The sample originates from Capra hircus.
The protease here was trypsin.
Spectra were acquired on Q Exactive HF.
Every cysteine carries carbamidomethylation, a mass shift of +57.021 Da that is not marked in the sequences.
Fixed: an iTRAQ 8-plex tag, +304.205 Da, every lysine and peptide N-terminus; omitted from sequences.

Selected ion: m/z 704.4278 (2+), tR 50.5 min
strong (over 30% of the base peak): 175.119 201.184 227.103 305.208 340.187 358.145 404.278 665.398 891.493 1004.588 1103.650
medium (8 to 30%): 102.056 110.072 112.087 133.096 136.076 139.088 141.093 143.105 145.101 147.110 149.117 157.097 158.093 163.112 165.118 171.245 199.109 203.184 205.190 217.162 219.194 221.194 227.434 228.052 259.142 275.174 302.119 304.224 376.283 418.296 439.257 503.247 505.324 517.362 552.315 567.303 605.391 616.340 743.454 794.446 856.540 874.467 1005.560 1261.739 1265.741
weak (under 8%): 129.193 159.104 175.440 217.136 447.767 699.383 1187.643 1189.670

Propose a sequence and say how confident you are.
VLPEIYLTR [99%]

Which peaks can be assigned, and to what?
{"imm(E)": 102.056, "imm(R-NH3)": 112.087, "imm(Y)": 136.076, "y1-NH3": 158.093, "y1": 175.119, "y2-NH3": 259.142, "int. LPE": 340.187, "a1": 376.283, "b1": 404.278, "int. PEIY": 503.247, "b2": 517.362, "y4": 552.315, "y5": 665.398, "b4": 743.454, "y6": 794.446, "b5": 856.540, "y7-NH3": 874.467, "y7": 891.493, "y8": 1004.588}

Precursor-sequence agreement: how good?
The mass error is -2.1 ppm, as the calculated m/z is 704.4293.

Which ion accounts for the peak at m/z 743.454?
You are looking at b4 at m/z 743.454, which corresponds to the first 4 residues (VLPE), charge 1+.

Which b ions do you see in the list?
b1, b2, b4 and b5.